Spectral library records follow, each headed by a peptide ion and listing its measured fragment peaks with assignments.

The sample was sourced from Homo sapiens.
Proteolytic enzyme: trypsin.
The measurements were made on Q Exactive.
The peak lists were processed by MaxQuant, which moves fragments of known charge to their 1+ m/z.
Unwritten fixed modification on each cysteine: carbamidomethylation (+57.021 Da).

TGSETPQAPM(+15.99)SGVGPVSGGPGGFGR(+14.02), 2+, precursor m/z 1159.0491
[126.0545]=1
[138.0540]=3
[168.0643]=2
[189.1334]=3 "y1"
[198.1224]=1 "internal PQ-CO"
[204.0856]=3
[226.1174]=8 "internal PQ"
[243.1440]=1
[246.1549]=2 "y2"
[297.1545]=4 "internal PQA"
[357.1378]=1 "b4-H2O"
[375.1478]=2 "b4"
[380.1885]=3
[393.2211]=2 "y3"
[398.2004]=5 "internal TPQA"
[413.1610]=1
[440.1729]=4
[450.2426]=3 "y4"
[455.2166]=1
[458.1855]=9 "b5-H2O"
[476.1950]=5 "b5"
[488.2122]=2 "internal PM(+15.99)SGV"
[507.2656]=1 "y5"
[511.2109]=1
[529.2199]=2
[541.2465]=3 "internal PQAPM(+15.99)"
[547.2329]=2
[555.2404]=2 "b6-H2O"
[559.2515]=1
[590.2696]=2
[604.3170]=9 "y6"
[625.2871]=1
[628.2722]=2 "internal PQAPM(+15.99)S"
[644.4312]=2
[653.2853]=2
[661.3368]=5 "y7"
[665.2827]=2
[671.3016]=2
[683.2917]=4 "b7-H2O"
[701.3081]=2 "b7"
[718.3619]=5 "y8"
[736.3217]=2
[737.3146]=2
[741.3684]=1
[754.3323]=13 "b8-H2O"
[772.3431]=8 "b8"
[773.3638]=9
[773.8766]=4
[784.3631]=3
[805.3903]=13 "y9"
[841.3892]=1
[885.4118]=1
[912.4457]=2 "y20-H2O++"
[1001.5107]=17 "y11"
[1016.4285]=2 "b10"
[1037.4951]=1
[1040.5013]=2
[1058.5310]=52 "y12"
[1195.5544]=1 "b13-CH4SO"
[1214.6213]=12 "y14"
[1241.5317]=1 "b13-H2O"
[1242.5533]=1 "b13-H2O M+1"
[1259.5538]=4 "b13"
[1301.6469]=8 "y15"
[1303.6764]=1
[1448.6770]=1 "y16"
[1481.7397]=30 "y17-CH4SO"
[1527.7400]=1 "y17-H2O"
[1545.7377]=68 "y17"
[1552.7803]=8 "y18-CH4SO"
[1616.7740]=21 "y18"
[1743.8381]=1
[1759.8715]=2
[1777.8871]=22 "y20-CH4SO"
[1778.9119]=2 "y20-CH4SO M+1"
[1806.8579]=5
[1824.8645]=7 "y20-NH3"
[1841.8837]=100 "y20"
[1878.9376]=3 "y21-CH4SO"
[1942.9310]=10 "y21"
[2236.0720]=2
[2253.0676]=2
[2299.0664]=5
[2319.0359]=6
Probability: 0.90